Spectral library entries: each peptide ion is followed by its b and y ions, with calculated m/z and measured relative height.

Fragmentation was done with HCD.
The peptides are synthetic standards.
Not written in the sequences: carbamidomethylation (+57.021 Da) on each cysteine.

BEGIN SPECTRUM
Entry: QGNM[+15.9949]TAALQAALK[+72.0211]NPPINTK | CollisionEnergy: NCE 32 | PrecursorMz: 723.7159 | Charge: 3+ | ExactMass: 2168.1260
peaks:
(147.113, 12) = y(1)
(186.087, 1) = b(2)
(248.160, 12) = y(2)
(335.200, 10) = y(6)(2+)
(362.203, 17) = y(3)
(447.166, 1) = b(4)
(475.287, 2) = y(4)
(492.280, 3) = y(8)(2+)
(548.213, 1) = b(5)
(572.340, 15) = y(5)
(584.340, 2) = y(10)(2+)
(619.250, 4) = b(6)
(669.393, 100) = y(6)
(690.288, 28) = b(7)
(783.436, 24) = y(7)
(799.404, 1) = b(15)(2+)
(803.372, 18) = b(8)
(931.430, 4) = b(9)
(961.494, 1) = b(18)(2+)
(983.552, 11) = y(8)
(1002.467, 6) = b(10)
(1073.504, 9) = b(11)
(1096.636, 6) = y(9)
(1167.673, 3) = y(10)
(1186.589, 12) = b(12)
(1238.710, 3) = y(11)
END SPECTRUM

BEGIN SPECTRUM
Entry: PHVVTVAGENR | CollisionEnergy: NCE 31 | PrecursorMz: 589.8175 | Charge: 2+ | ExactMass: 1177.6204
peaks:
(175.119, 26) = y(1)
(235.119, 100) = b(2)
(289.162, 8) = y(2)
(334.187, 16) = b(3)
(418.204, 1) = y(3)
(433.256, 5) = b(4)
(475.226, 11) = y(4)
(534.303, 2) = b(5)
(541.291, 21) = y(10)(2+)
(546.263, 15) = y(5)
(633.372, 1) = b(6)
(645.331, 11) = y(6)
(704.409, 3) = b(7)
(746.379, 35) = y(7)
(845.448, 43) = y(8)
(944.516, 45) = y(9)
(1081.575, 3) = y(10)
END SPECTRUM

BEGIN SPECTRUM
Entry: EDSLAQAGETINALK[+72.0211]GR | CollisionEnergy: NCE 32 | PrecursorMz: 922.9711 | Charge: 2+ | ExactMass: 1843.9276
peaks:
(175.119, 26) = y(1)
(232.140, 45) = y(2)
(245.077, 11) = b(2)
(332.109, 31) = b(3)
(432.257, 19) = y(3)
(445.193, 17) = b(4)
(472.780, 1) = y(8)(2+)
(516.230, 20) = b(5)
(545.341, 13) = y(4)
(601.330, 2) = y(11)(2+)
(616.378, 11) = y(5)
(644.289, 9) = b(6)
(665.360, 3) = y(12)(2+)
(715.326, 9) = b(7)
(730.421, 38) = y(6)
(772.347, 1) = b(8)
(843.505, 15) = y(7)
(944.552, 34) = y(8)
(1073.595, 21) = y(9)
(1130.616, 100) = y(10)
(1201.654, 80) = y(11)
(1300.602, 1) = b(13)
(1329.712, 44) = y(12)
(1400.749, 29) = y(13)
(1513.833, 1) = y(14)
(1600.865, 1) = y(15)
(1670.823, 1) = b(16)
(1715.892, 1) = y(16)
END SPECTRUM

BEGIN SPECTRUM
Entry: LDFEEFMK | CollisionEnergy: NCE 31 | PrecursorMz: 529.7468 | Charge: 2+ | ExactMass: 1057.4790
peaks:
(147.113, 36) = y(1)
(229.118, 71) = b(2)
(278.153, 30) = y(2)
(376.187, 3) = b(3)
(415.691, 9) = y(6)(2+)
(425.222, 43) = y(3)
(505.229, 2) = b(4)
(554.264, 51) = y(4)
(634.272, 1) = b(5)
(683.307, 36) = y(5)
(781.340, 1) = b(6)
(830.375, 100) = y(6)
(945.402, 81) = y(7)
END SPECTRUM